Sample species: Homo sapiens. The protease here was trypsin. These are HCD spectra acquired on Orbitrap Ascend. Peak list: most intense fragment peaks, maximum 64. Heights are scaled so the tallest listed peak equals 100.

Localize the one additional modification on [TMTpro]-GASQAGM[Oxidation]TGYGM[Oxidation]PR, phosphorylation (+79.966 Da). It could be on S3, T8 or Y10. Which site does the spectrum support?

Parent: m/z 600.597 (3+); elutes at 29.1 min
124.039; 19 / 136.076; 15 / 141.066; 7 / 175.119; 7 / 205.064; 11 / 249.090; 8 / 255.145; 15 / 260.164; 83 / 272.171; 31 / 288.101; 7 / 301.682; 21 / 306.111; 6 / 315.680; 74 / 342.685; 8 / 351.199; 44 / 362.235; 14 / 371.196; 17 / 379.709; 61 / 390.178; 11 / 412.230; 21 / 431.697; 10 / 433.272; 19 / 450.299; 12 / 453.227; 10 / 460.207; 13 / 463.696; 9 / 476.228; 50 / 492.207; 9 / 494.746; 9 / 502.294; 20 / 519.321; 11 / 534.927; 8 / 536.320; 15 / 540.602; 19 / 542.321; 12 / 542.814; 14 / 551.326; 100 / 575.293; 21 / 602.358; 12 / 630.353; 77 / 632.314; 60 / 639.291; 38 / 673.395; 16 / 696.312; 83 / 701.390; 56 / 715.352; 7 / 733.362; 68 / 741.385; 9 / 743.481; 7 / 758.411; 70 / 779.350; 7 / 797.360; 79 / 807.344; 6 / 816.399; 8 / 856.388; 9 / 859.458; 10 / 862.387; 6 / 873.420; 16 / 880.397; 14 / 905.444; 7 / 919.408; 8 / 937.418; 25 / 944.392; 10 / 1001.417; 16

The assignment to S3 agrees with y(7) at 797.360, y(8) at 944.392 and y(9) at 1001.417, while the assignment to T8 does not. It is S3, and not Y10, that fits y(5) at 639.291, y(6) at 696.312 and y(7) at 797.360. The modification is on S3: [TMTpro]-GAS[Phospho]QAGM[Oxidation]TGYGM[Oxidation]PR.

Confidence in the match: near certain
Fragment annotation: 136.076 Y immonium, 175.119 y(1), 205.064 internal GM[Oxidation], 249.090 internal M[Oxidation]T, 255.145 y(2)-NH3, 272.171 y(2), 288.101 internal GM[Oxidation]T-H2O, 306.111 internal GM[Oxidation]T, 362.235 b(1), 390.178 y(7)-H2O^2+, 412.230 y(4)-CH4SO, 433.272 b(2), 463.696 y(8)-H2O^2+, 476.228 y(4), 492.207 y(9)-H2O^2+, 502.294 b(3)-H3PO4, 575.293 y(5)-CH4SO, 630.353 b(4)-H3PO4, 632.314 y(6)-CH4SO, 639.291 y(5), 696.312 y(6), 701.390 b(5)-H3PO4, 733.362 y(7)-CH4SO, 758.411 b(6)-H3PO4, 779.350 y(7)-H2O, 797.360 y(7), 856.388 b(6), 880.397 y(8)-CH4SO, 905.444 b(7)-H3PO4, 937.418 y(9)-CH4SO, 944.392 y(8), 1001.417 y(9)